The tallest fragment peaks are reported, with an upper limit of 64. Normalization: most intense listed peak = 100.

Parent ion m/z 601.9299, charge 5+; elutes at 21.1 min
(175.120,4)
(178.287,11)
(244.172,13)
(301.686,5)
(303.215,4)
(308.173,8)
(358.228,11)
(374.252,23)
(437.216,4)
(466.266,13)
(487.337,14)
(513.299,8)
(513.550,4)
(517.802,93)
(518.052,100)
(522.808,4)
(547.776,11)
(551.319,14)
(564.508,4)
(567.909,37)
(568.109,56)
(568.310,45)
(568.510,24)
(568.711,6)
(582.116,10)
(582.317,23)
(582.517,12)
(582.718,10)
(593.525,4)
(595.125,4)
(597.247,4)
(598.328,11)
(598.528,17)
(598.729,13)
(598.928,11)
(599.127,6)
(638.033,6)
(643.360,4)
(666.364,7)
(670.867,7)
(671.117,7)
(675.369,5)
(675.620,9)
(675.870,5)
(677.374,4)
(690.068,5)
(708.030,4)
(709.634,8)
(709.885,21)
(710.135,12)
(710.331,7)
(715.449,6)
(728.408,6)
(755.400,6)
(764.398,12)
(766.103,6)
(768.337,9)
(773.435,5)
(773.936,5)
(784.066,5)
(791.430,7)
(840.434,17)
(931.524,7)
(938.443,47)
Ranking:
#1 VAHEC[Carbamidomethyl]ILDIRPLKEETGISELDIAKR, 99%
Mods: carbamidomethylation on C5
Molecular formula: C130H221N37O42S
Monoisotopic mass: 3004.6016 Da
Precursor error: +3.8 ppm
Intensity explained: 59%
Bonds covered: 19 of 25
Stretches of unproven order: I9-K13, E15-T16, S19-E20
Labelled peaks: 175.120: y1; 303.215: y2; 374.252: y3; 487.337: y4; 244.172: y4++; 301.686: y5++; 715.449: y6; 358.228: y6++; 931.524: y8; 466.266: y8++; 522.808: y9++; 551.319: y10++; 666.364: y12++; 690.068: y18+++; 728.408: y19+++; 766.103: y20+++; 567.909: y24^5; 582.116: y25^5; 308.173: b3; 437.216: b4; 597.247: b5; 710.331: b6; 938.443: b8; 773.435: b13++; 764.398: b20+++; 840.434: b22+++; 598.328: precursor-H2O^5; 598.528: precursor-NH3^5; 568.109: y24^5 isotope; 568.310: y24^5 2nd isotope; 568.510: y24^5 3rd isotope; 582.317: y25^5 isotope; 582.517: y25^5 2nd isotope; 582.718: y25^5 3rd isotope; 598.729: precursor-NH3^5 isotope; 598.928: precursor-NH3^5 2nd isotope; 599.127: precursor-NH3^5 3rd isotope; 773.936: b13++ isotope

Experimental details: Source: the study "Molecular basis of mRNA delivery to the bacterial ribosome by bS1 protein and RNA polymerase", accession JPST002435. The specimen is from Escherichia coli. Sample conditions: fraction: peptide SEC fraction 6. Proteins were cut into peptides with trypsin. MS2 spectra: HCD, acquired on Orbitrap Fusion Lumos.